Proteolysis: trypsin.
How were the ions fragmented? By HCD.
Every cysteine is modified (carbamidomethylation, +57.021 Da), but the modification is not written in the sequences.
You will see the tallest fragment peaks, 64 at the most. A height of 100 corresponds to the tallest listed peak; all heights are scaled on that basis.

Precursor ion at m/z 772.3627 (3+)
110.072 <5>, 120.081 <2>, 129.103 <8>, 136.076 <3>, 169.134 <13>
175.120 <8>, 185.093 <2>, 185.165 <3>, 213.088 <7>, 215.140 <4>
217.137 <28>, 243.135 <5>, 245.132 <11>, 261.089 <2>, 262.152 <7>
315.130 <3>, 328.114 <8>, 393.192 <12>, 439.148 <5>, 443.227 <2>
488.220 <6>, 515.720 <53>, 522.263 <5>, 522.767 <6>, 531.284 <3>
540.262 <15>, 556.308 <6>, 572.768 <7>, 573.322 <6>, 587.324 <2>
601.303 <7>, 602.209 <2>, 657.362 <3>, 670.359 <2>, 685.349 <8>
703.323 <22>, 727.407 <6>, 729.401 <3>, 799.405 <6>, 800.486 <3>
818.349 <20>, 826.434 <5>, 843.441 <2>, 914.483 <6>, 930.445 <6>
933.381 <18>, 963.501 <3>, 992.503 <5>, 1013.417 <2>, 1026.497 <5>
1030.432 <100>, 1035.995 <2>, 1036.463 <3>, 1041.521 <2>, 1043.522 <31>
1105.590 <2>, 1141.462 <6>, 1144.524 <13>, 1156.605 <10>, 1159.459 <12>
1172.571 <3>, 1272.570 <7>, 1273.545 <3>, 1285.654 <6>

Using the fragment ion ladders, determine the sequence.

The precursor is at m/z 772.3627, its charge is 3+, and its neutral mass is 2314.066 Da.

y series, read from the C-terminus, starting from water plus a proton (19.018):
y1 175.120: +156.102 = R
y2 262.152: +87.032 = S
y3 393.192: +131.040 = M
y4 540.262: +147.070 = F
y5 703.323: +163.061 = Y
y6 818.349: +115.026 = D
y7 933.381: +115.032 = D
y8 1030.432: +97.051 = P
y9 1159.459: +129.027 = E
End of the y ladder to MH+: 1155.61 = unidentified residues

The b-ion series, read from the N-terminus, with a start of 1.007 (one proton):
b2 245.132: +244.125 = a gap (could be F + P, or L/I + M, in either order)
b4 488.220: +243.088 = a gap (could be D + Q, or E + N, or G + W, in either order)
b5 601.303: +113.083 = L/I
b6 729.401: +128.098 = K
b7 843.441: +114.040 = N
b8 914.483: +71.042 = A
b9 1043.522: +129.039 = E
b10 1156.605: +113.083 = L/I
b11 1285.654: +129.049 = E

Result: [244.125][243.088]LKNAELEPDDYFMSR, incomplete where a mass is shown. L stands for leucine or isoleucine, which have the same mass.

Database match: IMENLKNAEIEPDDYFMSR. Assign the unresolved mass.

244.125 Da is IM, whose residues add up to 244.125.
243.088 Da is EN, whose residues add up to 243.086.
Its calculated mass is 2314.061 Da, and the precursor gives 2314.066.

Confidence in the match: 0.99
Assignments: imm F = 120.081, imm Y = 136.076, y1+ = 175.120, int. PD-CO = 185.093, int. PD = 213.088, int. EI-CO = 215.140, a2+ = 217.137, int. EI = 243.135, b2+ = 245.132, int. ME = 261.089, y2+ = 262.152, int. NAE = 315.130, int. PDD = 328.114, y3+ = 393.192, int. KNAE = 443.227, b4+ = 488.220, y8++ = 515.720, b9++ = 522.263, b9++ isotope = 522.767, y4+ = 540.262, b5+ = 601.303, y5+ = 703.323, b6+ = 729.401, y6+ = 818.349, b7+ = 843.441, b8+ = 914.483, y7+ = 933.381, y8-NH3+ = 1013.417, b9-NH3+ = 1026.497, y8+ = 1030.432, y17++ = 1035.995, b9+ = 1043.522, y9-H2O+ = 1141.462, b10+ = 1156.605, y9+ = 1159.459, y10+ = 1272.570, b11+ = 1285.654